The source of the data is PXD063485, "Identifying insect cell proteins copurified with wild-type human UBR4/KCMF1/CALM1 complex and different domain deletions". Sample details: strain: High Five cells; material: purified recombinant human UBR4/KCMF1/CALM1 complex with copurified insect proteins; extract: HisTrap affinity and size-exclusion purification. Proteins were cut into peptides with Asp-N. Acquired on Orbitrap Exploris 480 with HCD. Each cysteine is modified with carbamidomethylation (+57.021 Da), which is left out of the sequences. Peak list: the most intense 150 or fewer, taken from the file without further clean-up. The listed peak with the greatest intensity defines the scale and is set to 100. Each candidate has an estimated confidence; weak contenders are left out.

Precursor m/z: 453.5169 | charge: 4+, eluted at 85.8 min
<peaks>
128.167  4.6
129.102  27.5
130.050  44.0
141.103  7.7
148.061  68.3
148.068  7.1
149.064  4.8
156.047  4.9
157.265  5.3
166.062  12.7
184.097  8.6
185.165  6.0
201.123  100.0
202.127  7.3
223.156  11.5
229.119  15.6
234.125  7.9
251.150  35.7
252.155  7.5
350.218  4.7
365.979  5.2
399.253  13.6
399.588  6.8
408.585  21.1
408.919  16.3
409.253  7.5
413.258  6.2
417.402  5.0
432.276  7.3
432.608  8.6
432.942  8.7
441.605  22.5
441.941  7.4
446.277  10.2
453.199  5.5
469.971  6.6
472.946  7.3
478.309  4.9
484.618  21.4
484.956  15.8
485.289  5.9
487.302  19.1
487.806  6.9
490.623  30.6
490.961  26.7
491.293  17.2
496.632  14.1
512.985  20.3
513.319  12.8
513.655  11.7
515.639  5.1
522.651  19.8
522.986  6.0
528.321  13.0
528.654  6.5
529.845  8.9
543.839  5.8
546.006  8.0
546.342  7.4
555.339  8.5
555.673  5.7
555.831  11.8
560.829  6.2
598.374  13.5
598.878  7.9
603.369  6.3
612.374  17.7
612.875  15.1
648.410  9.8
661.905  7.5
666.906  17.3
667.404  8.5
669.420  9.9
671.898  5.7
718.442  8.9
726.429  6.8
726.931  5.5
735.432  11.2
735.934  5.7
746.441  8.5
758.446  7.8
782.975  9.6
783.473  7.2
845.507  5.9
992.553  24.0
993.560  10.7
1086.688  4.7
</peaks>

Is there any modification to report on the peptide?
No, none to report.

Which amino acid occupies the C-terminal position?
The residue is glutamate (E).

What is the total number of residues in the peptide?
Length: 15 residues.

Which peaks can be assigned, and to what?
148.061 = y1 +E, 758.446 = y6, 992.553 = y8 +PH, 560.829 = y9(2+) +K, 666.906 = y11(2+) +LV, 735.432 = y12(2+) +H, 490.623 = y12(3+), 528.321 = y13(3+) +I, 229.119 = b2 +DL, 661.905 = b11(2+), 441.605 = b11(3+), 726.429 = b12(2+) +E, 484.618 = b12(3+), 782.975 = b13(2+) +L, 555.339 = b14(3+) +V, 130.050 = y1-18, 201.123 = a2, 223.156 = internal IH-28, 251.150 = internal IH, 350.218 = internal HLV, 149.064 = y1 iso1, 202.127 = a2 iso1, 252.155 = internal IH iso1, 441.941 = b11(3+) iso1, 484.956 = b12(3+) iso1, 485.289 = b12(3+) iso2, 490.961 = y12(3+) iso1, 491.293 = y12(3+) iso2, 528.654 = y13(3+) iso1, 555.673 = b14(3+) iso1, 667.404 = y11(2+) iso1, 726.931 = b12(2+) iso1, 735.934 = y12(2+) iso1, 783.473 = b13(2+) iso1, 993.560 = y8 iso1

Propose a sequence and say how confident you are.
- DLIHLVKPHIRELVE [secure, 99%]

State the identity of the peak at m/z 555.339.
m/z 555.339, ion b14(3+), the first 14 residues (DLIHLVKPHIRELV), charge 3+.